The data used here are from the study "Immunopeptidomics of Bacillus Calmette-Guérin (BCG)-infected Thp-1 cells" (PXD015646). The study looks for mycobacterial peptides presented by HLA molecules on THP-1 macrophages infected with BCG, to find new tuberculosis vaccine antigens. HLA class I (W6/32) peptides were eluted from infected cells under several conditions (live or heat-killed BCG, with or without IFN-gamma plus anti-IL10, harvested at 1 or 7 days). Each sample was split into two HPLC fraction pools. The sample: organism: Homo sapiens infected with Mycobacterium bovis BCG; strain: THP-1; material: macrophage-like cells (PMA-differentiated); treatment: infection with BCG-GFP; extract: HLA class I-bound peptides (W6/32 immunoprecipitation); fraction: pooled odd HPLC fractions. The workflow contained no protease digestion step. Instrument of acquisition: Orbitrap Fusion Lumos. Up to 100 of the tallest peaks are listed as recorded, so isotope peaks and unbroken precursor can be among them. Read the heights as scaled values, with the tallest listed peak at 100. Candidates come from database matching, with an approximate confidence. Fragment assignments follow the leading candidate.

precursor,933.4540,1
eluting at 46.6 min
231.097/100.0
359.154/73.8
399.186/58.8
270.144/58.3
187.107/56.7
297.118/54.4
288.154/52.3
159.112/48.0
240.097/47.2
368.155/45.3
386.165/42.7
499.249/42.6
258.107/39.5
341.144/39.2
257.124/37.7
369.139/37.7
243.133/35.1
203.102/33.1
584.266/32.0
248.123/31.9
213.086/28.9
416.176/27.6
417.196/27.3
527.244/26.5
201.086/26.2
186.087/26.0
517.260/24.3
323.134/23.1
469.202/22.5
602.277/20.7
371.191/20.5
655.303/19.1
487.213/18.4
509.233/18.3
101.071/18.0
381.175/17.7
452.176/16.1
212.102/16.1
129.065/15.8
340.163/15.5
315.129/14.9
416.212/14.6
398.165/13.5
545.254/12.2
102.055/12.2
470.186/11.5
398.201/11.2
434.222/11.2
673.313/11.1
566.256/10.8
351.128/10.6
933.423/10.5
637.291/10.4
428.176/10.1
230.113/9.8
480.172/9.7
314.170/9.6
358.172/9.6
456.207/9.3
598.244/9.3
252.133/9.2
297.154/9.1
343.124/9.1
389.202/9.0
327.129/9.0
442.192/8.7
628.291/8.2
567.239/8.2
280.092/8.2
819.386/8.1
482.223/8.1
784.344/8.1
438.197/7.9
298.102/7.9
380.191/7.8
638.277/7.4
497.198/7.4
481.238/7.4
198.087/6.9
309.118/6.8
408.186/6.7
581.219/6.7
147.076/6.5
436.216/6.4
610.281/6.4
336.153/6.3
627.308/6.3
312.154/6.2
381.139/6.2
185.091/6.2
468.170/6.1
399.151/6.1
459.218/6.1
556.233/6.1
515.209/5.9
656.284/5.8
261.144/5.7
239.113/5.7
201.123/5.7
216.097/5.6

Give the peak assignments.
  261.144 y2
  389.202 y4
  517.260 y5
  187.107 b2
  288.154 b3
  417.196 b4
  545.254 b5
  602.277 b6
  673.313 b7
  243.133 y2-H2O
  314.170 y3-H2O
  371.191 y4-H2O
  499.249 y5-H2O
  628.291 y6-H2O
  399.186 b4-H2O
  527.244 b5-H2O
  584.266 b6-H2O
  655.303 b7-H2O
  656.284 b7-NH3
  784.344 b8-H2O
  159.112 a2
  240.097 internal GAE-H2O
  257.124 internal QGA
  258.107 internal GAE
  297.118 internal EQG-H2O
  315.129 internal EQG
  341.144 internal TEQ-H2O
  359.154 internal TEQ
  386.165 internal EQGA
  416.176 internal TEQG
  101.071 immonium Q
  102.055 immonium E

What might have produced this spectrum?
1. SVTEQGAEL	secure

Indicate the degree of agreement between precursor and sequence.
That is an error of +1.7 ppm, since the calculated m/z is 933.4524.

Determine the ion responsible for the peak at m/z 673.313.
For m/z 673.313, the assignment is b7: the first 7 residues (SVTEQGA), charge 1+.

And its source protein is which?
14-3-3 protein zeta/delta (YWHAZ, P63104, Homo sapiens), residues 28 to 36.